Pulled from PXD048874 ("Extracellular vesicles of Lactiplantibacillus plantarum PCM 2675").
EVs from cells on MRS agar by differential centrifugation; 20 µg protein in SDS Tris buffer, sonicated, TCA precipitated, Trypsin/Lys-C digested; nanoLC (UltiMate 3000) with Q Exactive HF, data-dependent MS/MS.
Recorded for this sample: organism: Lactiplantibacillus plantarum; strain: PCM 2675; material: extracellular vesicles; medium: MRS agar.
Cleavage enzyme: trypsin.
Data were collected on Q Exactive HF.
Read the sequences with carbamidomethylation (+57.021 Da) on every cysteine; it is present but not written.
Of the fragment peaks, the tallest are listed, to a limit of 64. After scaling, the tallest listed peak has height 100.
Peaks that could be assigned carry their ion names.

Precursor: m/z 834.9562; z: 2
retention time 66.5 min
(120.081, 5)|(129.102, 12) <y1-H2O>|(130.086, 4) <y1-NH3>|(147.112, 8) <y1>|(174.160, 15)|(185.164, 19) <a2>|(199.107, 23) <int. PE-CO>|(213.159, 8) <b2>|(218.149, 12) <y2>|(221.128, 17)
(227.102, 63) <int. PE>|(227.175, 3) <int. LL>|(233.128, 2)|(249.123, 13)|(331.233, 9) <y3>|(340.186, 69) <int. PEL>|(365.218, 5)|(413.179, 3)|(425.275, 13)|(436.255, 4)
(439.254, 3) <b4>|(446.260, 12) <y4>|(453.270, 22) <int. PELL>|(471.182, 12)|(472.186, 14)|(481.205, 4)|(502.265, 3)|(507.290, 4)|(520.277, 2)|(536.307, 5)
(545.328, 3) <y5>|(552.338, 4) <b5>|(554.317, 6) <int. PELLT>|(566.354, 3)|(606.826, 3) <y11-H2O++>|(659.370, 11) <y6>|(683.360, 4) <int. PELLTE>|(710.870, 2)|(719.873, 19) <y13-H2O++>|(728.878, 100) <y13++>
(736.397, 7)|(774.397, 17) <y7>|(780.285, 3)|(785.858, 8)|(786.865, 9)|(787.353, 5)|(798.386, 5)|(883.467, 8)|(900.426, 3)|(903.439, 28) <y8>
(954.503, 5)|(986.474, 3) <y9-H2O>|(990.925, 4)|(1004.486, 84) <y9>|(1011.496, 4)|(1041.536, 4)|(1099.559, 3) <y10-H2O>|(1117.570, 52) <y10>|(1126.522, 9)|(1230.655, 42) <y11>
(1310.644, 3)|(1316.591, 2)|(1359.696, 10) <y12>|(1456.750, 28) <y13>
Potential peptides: {"LVPELLTEDNVDLAK": 0.99}
PTMs: none | Chemical formula: C74H125N17O26 | Calculated monoisotopic mass: 1667.8982 Da | Error: -0.2 ppm | Explained intensity: 77% | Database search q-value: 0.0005
Likely co-fragmented peptide: TFIGTPYEQM(ox)DCSAFTQAAFAK/3 at m/z 834.04, with b2 249.123, y3 365.218, y4 436.255, y5 507.290, b5 520.277, y7 736.397, y8 883.467, y9 954.503, y10 1041.536, y12 1316.591